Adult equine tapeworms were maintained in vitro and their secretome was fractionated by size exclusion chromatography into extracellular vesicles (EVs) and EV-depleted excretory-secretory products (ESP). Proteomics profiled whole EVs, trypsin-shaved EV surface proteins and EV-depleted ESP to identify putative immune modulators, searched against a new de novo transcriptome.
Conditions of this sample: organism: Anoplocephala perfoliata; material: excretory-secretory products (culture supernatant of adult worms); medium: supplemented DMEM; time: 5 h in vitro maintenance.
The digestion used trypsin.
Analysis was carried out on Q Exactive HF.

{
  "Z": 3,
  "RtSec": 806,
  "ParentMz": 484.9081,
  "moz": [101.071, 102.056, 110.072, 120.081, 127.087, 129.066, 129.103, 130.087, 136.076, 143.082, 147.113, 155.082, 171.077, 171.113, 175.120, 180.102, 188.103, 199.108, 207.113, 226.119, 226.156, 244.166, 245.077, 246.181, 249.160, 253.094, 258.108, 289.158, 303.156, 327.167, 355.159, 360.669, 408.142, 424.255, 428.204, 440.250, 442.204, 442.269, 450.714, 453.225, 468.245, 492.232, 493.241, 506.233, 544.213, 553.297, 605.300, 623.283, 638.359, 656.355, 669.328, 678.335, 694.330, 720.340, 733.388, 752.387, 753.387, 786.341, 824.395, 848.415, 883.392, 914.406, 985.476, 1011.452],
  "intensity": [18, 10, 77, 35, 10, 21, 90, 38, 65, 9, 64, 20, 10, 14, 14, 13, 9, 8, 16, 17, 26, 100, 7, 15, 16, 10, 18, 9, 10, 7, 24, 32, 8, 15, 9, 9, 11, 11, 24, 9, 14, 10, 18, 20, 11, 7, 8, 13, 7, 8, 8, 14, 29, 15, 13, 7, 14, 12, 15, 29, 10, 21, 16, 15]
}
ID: PGAEIHDYQPTPK, probability 99%
PTMs: none
Elemental formula: C65H97N17O21
Precursor error: -1.4 ppm
Measured neutral mass: 1451.702 Da
Stretches of unproven order: P10-T11
Assignments:
  244.166 y2
  129.103 y1-18
  110.072 immonium H
  136.076 immonium Y
  147.113 y1
  130.087 y1-17
  360.669 b7^2
  848.415 y7
  226.156 y2-18
  355.159 b4
  129.066 int. GA
  506.233 b9^2
  155.082 b2
  258.108 int. GAE
  493.241 y8^2
  101.071 immonium Q
  226.119 b3
  985.476 y8
  424.255 y4-18
  1011.452 b9
  468.245 b5
  171.113 int. PT-28
  678.335 y12^2
  733.388 y6
  442.269 y4
  442.204 b8^2
  544.213 int. HDYQ
  102.056 immonium E
  303.156 b6^2
  883.392 b8
  127.087 a2
  253.094 int. HD
  440.250 a5
  605.300 b6
  199.108 int. PT
  669.328 y12-18^2
  553.297 y5-17
  327.167 a4